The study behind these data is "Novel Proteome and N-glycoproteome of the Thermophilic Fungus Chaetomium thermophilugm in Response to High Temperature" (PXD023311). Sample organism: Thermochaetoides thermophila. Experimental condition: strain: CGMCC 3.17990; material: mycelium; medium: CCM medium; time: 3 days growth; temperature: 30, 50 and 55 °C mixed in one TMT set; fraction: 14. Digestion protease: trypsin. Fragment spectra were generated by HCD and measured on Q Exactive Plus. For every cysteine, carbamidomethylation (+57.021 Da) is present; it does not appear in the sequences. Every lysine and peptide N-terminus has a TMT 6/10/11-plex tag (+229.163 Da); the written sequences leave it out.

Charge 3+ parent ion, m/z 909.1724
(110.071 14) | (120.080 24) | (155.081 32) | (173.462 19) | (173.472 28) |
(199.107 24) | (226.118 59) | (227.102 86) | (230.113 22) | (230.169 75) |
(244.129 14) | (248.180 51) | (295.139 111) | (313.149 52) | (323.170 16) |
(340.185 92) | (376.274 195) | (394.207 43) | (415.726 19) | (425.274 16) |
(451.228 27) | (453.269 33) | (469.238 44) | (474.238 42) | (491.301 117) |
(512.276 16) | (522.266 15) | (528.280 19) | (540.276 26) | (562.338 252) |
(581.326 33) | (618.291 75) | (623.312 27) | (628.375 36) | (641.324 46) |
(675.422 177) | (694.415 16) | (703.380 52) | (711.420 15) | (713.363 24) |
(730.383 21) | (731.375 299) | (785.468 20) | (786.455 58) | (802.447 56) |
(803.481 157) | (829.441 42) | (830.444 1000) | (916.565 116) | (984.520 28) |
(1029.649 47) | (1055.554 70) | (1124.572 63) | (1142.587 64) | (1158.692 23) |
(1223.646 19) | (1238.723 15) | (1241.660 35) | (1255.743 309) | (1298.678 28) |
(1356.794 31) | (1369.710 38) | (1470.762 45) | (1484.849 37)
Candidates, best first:
* EDGSIVPGASVGATPELLQLADK, near certain
Modified residues: only the fixed ones
Chemical formula: C114[13C]8H203N27[15N]2O40
Error: +0.1 ppm
Explained intensity: 87%
Bond coverage: 19 of 22
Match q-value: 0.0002
Organism: Chaetomium thermophilum
Explained peaks: 155.081 [int(PG)] | 199.107 [int(TP)] | 226.118 [int(PGA)] | 227.102 [int(PE)] | 230.113 [int(GAT)] | 230.169 [intact tag] | 244.129 [int(SVG)] | 313.149 [int(PGAS)] | 340.185 [int(PEL)] | 376.274 [y1] | 453.269 [int(PELL)] | 469.238 [int(PGASVG)] | 474.238 [b2] | 491.301 [y2] | 562.338 [y3] | 581.326 [int(PELLQ)] | 618.291 [b4] | 628.375 [y9²⁺] | 675.422 [y4] | 694.415 [int(PELLQL)] | 703.380 [a5] | 713.363 [b5-H2O] | 731.375 [b5] | 785.468 [y5-H2O] | 786.455 [y5-NH3] | 802.447 [a6] | 803.481 [y5] | 830.444 [b6] | 916.565 [y6] | 984.520 [b8] | 1029.649 [y7] | 1055.554 [b9] | 1124.572 [b10-H2O] | 1142.587 [b10] | 1158.692 [y8] | 1223.646 [b11-H2O] | 1238.723 [y9-NH3] | 1241.660 [b11] | 1255.743 [y9] | 1298.678 [b12] | 1356.794 [y10] | 1369.710 [b13] | 1470.762 [b14] | 1484.849 [y12]